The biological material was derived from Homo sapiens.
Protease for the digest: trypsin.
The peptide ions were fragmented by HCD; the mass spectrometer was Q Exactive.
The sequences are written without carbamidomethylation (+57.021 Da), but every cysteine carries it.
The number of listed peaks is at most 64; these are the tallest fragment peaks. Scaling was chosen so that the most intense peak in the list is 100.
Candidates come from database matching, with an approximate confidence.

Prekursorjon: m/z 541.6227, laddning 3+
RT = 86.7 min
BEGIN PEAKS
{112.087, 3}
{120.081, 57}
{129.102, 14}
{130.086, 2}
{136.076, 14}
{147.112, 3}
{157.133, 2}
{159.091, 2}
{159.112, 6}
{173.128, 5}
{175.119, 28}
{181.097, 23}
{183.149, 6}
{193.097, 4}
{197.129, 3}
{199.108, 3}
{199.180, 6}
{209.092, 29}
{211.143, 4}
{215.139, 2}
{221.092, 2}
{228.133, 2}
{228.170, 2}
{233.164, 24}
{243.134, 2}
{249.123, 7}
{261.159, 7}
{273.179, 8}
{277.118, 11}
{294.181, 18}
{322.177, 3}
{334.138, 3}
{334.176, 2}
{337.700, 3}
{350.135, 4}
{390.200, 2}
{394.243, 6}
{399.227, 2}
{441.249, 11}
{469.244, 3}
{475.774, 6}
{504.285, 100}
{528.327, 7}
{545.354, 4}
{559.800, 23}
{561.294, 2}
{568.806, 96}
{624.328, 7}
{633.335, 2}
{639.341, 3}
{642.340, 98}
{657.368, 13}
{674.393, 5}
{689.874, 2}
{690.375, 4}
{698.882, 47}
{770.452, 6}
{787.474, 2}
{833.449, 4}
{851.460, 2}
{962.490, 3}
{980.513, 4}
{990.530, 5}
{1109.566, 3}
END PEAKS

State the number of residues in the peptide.
Residues: 13.

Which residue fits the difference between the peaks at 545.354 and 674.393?
The interval measures 129.039 and matches glutamate (E), residue mass 129.043.

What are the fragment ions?
175.119: y1 +R; 545.354: y4 +TLR; 273.179: y4^2; 674.393: y5 +E; 337.700: y5^2; 787.474: y6 +I; 394.243: y6^2; 475.774: y7^2 +Y; 504.285: y8^2 +G; 568.806: y9^2 +E; 642.340: y10^2 +F; 698.882: y11^2 +L; 528.327: y4-NH3; 657.368: y5-NH3; 770.452: y6-NH3; 990.530: y8-NH3; 559.800: y9-H2O^2; 633.335: y10-H2O^2; 689.874: y11-H2O^2; 690.375: y11-NH3^2; 209.092: b2-H2O; 322.177: b3-H2O; 469.244: b4-H2O; 199.108: a2; 183.149: int(PL-CO); 193.097: int(GY-CO); 197.129: int(TL-H2O); 211.143: int(PL); 215.139: int(TL); 221.092: int(GY); 233.164: int(LF-CO); 243.134: int(IE); 249.123: int(FE-CO); 261.159: int(LF); 277.118: int(FE); 334.138: int(FEG); 334.176: int(GYI); 350.135: int(EGY); 390.200: int(LFE); 112.087: immonium R-NH3; 120.081: immonium F; 136.076: immonium Y

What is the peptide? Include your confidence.
EPLFEGYIETLRR
Assignment confidence: 99%